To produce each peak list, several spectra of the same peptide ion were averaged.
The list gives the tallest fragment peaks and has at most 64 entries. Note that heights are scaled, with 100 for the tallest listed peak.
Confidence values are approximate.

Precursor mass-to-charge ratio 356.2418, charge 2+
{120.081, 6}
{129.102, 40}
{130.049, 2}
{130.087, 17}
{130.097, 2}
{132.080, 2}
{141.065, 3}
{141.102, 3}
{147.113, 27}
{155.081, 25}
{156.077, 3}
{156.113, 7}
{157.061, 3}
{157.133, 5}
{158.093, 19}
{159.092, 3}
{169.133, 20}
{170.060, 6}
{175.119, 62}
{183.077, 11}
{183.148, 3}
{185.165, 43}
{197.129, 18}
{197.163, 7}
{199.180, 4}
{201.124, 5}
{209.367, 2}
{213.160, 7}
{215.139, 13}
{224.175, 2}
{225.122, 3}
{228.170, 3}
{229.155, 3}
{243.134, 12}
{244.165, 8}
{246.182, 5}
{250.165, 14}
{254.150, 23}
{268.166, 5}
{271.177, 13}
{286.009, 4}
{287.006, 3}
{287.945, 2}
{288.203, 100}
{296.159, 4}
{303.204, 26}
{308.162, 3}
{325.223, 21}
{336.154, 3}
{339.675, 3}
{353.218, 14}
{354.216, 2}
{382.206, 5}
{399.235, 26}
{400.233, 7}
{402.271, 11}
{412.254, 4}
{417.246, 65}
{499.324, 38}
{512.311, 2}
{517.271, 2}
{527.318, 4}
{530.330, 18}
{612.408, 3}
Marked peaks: y1-H2O (129.10) | y1-NH3 (130.09) | y1 (147.11) | a2 (185.17) | b2 (213.16) | y2-H2O (228.17) | y2-NH3 (229.16) | y2 (246.18) | y5²⁺ (250.17) | int PVG (254.15) | y3 (303.20) | int PVGV (353.22) | int PVGV+i (354.22) | y4 (402.27) | y5 (499.32) | y6 (612.41)
Matches:
  VLPVGVK: 0.99
Molecular formula: C34H62N8O8; Calculated monoisotopic mass: 710.4691 Da; Backbone bonds with an ion: 6 of 6; Order not fixed by the main ion series: none

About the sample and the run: Origin (species): Escherichia coli. These are HCD spectra.